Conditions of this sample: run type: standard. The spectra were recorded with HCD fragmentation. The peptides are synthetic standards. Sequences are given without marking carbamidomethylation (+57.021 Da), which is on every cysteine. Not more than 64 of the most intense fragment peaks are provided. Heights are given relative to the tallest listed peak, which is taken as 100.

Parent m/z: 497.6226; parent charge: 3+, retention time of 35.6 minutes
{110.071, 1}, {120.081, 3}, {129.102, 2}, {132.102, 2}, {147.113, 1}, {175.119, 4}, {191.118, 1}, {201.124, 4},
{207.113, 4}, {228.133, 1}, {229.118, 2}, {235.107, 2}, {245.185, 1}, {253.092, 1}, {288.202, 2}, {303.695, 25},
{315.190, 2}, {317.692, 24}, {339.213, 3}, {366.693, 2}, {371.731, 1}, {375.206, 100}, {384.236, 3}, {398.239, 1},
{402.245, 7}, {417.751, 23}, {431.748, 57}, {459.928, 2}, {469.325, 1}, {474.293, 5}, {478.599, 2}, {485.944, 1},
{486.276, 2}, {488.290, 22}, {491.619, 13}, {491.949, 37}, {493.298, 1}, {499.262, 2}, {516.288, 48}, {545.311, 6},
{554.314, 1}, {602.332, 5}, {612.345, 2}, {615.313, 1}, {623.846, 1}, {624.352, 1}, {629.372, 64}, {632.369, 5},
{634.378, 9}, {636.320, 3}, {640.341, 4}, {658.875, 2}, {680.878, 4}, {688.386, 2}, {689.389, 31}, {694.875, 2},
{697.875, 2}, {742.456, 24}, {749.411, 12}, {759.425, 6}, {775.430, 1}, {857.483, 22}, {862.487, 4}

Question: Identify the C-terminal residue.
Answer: Arginine, written R.

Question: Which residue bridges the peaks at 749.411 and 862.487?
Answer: The gap is 113.076, which matches leucine or isoleucine (L/I), residue mass 113.084.

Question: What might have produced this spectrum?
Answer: INRLHDILNNLR
Posterior probability: 99%

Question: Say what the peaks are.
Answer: {"b6++": 375.21, "y5": 629.37, "b7++": 431.75, "y4": 516.29, "prec-NH3+++": 491.95, "y11++": 689.39, "b5++": 317.69, "y6": 742.46, "b8++": 488.29, "y7": 857.48, "prec-H2O+++": 491.62, "b6": 749.41, "b5": 634.38, "y3": 402.25, "b9++": 545.31, "b10++": 602.33, "y10++": 632.37, "y11-NH3++": 680.88, "int(DI-CO)": 201.12, "b7": 862.49, "y1": 175.12, "b3": 384.24, "int(DI)": 229.12, "y5++": 315.19, "b11++": 658.88, "y11+++": 459.93, "b6-NH3++": 366.69, "y4-NH3": 499.26, "y5-NH3": 612.35, "y2": 288.20, "b2": 228.13, "y6++": 371.73, "immonium H": 110.07, "y9++": 554.31, "int(HD)": 253.09}